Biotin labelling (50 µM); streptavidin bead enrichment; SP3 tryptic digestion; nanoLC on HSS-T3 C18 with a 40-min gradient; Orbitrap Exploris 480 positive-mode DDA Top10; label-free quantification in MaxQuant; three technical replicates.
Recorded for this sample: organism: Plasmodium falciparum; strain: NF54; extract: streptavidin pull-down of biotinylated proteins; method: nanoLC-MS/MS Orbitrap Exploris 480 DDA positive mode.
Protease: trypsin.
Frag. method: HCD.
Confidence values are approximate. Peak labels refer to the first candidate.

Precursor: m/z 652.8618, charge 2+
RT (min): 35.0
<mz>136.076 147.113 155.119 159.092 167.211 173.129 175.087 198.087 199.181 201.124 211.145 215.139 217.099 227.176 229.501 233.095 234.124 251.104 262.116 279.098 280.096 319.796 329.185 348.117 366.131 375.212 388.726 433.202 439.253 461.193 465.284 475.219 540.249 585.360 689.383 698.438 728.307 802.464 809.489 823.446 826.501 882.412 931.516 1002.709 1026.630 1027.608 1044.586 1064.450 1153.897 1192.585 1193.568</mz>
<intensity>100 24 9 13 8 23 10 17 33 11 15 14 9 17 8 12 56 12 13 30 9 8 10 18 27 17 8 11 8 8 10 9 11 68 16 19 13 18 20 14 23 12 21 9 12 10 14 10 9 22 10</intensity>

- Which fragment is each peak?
  m/z 147.113: y1 +K
m/z 585.360: y5
m/z 698.438: y6 +L
m/z 826.501: y7 +Q
m/z 1026.630: y9 +SI
m/z 279.098: b2 +YD
m/z 366.131: b3 +S
m/z 809.489: y7-NH3
m/z 348.117: b3-H2O
m/z 251.104: a2
m/z 329.185: int(SIQ)
m/z 439.253: int(PIID)
m/z 136.076: immonium Y

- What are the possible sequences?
  #1 YDSIQLPIIDK - 99%

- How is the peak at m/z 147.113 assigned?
  That peak, m/z 147.113, is y1: the last residue (K), charge 1+.

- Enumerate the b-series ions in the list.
  b2 and b3.

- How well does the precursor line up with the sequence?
  Theoretical m/z = 652.8585, thus error = +5.1 ppm.